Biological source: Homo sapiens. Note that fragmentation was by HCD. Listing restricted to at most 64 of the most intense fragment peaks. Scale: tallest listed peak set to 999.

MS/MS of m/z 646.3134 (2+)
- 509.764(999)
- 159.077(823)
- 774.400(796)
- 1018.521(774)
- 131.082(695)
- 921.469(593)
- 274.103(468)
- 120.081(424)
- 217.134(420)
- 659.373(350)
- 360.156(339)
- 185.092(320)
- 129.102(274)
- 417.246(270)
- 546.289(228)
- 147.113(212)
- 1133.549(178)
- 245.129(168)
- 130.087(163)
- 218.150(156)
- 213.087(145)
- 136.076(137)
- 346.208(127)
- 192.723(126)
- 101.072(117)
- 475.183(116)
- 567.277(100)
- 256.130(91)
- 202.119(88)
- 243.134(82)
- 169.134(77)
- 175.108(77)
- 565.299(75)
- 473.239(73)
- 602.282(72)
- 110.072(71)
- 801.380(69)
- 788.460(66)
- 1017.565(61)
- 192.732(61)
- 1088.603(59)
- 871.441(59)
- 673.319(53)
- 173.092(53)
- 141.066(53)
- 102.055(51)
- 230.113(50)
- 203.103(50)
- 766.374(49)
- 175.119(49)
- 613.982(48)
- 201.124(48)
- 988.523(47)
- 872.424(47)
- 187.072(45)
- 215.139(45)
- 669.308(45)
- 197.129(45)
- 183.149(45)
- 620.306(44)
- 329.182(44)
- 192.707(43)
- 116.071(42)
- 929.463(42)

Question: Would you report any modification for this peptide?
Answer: No, nothing to report.

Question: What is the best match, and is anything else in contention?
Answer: SADPFDLEAQAK
Match confidence: near certain, 99%
Next best: none found

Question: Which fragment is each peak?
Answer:
101.072 → imm(Q)
102.055 → imm(E)
120.081 → imm(F)
129.102 → y1-H2O
130.087 → y1-NH3
131.082 → a2
141.066 → b2-H2O
147.113 → y1
159.077 → b2
185.092 → int(DP-CO)
187.072 → int(AD)
201.124 → y2-NH3
213.087 → int(DP)
215.139 → int(LE-CO)
217.134 → int(PF-CO)
218.150 → y2
243.134 → int(LE)
245.129 → int(PF)
274.103 → b3
329.182 → y3-NH3
346.208 → y3
360.156 → int(DPF)
417.246 → y4
473.239 → int(PFDL)
475.183 → int(DPFD)
509.764 → y9 2+
546.289 → y5
567.277 → y10 2+
602.282 → int(PFDLE)
659.373 → y6
673.319 → int(PFDLEA)
774.400 → y7
921.469 → y8
1018.521 → y9
1133.549 → y10